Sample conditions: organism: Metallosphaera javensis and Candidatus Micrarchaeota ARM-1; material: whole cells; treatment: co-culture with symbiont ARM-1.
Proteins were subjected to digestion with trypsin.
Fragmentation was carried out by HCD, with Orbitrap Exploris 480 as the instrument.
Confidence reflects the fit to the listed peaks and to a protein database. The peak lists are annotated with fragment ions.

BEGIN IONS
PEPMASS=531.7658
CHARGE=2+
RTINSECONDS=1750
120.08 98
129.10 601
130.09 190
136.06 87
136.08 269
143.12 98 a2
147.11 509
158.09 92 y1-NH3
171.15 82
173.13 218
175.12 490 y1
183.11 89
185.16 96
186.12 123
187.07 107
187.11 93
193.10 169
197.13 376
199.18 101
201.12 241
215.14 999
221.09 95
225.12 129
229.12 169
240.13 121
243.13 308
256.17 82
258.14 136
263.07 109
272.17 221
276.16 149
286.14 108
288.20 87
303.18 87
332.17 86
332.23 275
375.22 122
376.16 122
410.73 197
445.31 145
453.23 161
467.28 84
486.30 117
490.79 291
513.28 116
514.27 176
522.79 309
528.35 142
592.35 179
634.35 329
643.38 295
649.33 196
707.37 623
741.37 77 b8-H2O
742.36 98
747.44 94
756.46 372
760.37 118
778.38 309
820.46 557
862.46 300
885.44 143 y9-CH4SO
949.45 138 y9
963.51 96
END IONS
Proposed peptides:
1) IGGDM(ox)VLGER, low